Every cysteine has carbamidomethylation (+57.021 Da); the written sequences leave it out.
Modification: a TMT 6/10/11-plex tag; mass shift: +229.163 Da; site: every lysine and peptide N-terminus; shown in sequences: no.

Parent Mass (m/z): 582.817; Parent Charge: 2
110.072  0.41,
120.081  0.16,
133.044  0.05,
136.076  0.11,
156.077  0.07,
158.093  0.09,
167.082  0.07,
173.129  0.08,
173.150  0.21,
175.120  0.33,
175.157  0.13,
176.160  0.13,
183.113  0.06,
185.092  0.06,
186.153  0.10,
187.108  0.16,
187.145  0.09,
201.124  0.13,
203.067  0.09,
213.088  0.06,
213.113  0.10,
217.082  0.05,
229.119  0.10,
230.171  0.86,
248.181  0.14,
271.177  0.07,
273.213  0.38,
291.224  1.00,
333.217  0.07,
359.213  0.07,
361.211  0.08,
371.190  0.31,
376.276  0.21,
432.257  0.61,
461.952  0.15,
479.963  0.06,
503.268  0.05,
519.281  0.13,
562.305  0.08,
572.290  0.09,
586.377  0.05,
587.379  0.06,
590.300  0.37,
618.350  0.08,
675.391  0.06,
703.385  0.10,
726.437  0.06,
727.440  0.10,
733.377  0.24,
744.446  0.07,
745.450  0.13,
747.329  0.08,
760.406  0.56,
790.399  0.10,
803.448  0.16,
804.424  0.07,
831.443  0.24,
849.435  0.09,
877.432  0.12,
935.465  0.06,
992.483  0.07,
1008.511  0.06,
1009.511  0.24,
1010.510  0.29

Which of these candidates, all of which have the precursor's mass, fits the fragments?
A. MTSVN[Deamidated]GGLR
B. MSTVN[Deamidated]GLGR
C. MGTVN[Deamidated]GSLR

Answer: C, MGTVN[Deamidated]GSLR. b and y ions matched: 5 for A, 3 for B and 9 for C.

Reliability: 99%
Peaks accounted for: 175.120 (y1); 432.257 (y4); 804.424 (y8); 361.211 (b1); 519.281 (b3); 618.350 (b4); 733.377 (b5); 790.399 (b6); 877.432 (b7); 158.093 (y1-17); 271.177 (y2-17); 333.217 (a1); 849.435 (a7); 230.171 (intact tag)